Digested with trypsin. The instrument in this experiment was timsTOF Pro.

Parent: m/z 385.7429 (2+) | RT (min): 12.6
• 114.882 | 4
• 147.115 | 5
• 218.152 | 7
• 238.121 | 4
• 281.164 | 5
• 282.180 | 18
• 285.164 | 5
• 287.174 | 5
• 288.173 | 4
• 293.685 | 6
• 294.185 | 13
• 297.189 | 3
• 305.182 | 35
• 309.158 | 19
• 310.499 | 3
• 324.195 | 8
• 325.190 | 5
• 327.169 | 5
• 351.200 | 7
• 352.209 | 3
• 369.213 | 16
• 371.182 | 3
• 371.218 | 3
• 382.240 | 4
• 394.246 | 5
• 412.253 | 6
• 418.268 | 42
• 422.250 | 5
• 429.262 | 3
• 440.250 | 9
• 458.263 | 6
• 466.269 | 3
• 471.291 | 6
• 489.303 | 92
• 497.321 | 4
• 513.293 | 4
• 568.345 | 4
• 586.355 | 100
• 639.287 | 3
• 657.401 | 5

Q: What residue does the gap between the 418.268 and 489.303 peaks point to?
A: Peak-to-peak difference 71.035; matches alanine (A), residue mass 71.037.

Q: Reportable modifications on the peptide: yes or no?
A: No, none to report.

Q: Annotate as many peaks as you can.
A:
  147.115 y1
  218.152 y2
  305.182 y3
  418.268 y4
  489.303 y5
  586.355 y6
  293.685 y6++
  657.401 y7
  282.180 b3
  287.174 y3-H2O
  471.291 y5-H2O
  568.345 y6-H2O
  285.164 y6-NH3++
  369.213 internal PALS
  440.250 internal PALSA

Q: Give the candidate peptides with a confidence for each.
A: LAPALSAK (confidence 0.99)

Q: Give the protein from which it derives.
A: Transaldolase 1 (TALDO1, A0AC11BKY5), residues 276 to 283; the same sequence is also encoded elsewhere (other genes: 2).

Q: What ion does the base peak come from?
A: Peak at m/z 586.355, assigned y6: the last 6 residues (PALSAK), charge 1+.

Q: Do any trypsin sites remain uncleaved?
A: The peptide contains none.